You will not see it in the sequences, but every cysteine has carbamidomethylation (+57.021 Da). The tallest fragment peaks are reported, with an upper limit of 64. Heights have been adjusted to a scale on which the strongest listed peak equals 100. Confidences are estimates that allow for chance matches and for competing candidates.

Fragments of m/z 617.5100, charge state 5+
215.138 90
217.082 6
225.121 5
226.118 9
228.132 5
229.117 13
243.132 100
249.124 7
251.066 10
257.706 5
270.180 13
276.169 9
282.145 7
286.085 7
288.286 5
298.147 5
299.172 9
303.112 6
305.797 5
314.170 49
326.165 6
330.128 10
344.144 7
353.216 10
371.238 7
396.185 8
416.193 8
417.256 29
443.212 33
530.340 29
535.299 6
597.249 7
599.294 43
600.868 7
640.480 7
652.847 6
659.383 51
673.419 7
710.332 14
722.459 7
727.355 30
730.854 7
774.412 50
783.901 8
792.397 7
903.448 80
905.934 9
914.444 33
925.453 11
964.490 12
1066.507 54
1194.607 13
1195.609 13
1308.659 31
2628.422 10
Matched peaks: 417.26 y3; 530.34 y4; 659.38 y5; 774.41 y6; 903.45 y7; 1066.51 y8; 1194.61 y9; 1308.66 y10; 914.44 y14 2+; 243.13 b2; 314.17 b3; 443.21 b4; 727.36 b7; 783.90 y12-NH3 2+; 905.93 y14-NH3 2+; 225.12 b2-H2O; 710.33 b7-NH3; 215.14 a2; 228.13 internal-IN; 229.12 internal-VE; 270.18 internal-GLV; 276.17 internal-FK; 299.17 internal-QGL; 303.11 internal-GNM; 330.13 internal-EAE; 344.14 internal-VED; 371.24 internal-KNK; 416.19 internal-LGNM; 1195.61 y9 isotope
Best match: LEAELGNMQGLVEDFKNKYEDEINKR isolated at M+1
Confidence in the match: strong
PTMs: none; Chemical formula: C133H212N36O46S; Bond coverage: 13 of 25; Organism: Homo sapiens; Residues the ladder does not order: L1-E2, L5-N7, M8-V12, E13-K16, N24-R26

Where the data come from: In terms of species, the sample is from Homo sapiens. The sample: material: colon mucosa biopsy (sigmoid); clinical group: ulcerative colitis (non-inflamed tissue); method: nanoLC C18, Q Exactive Plus, positive DDA, label-free. Protein cleavage by trypsin. Dissociation method: HCD.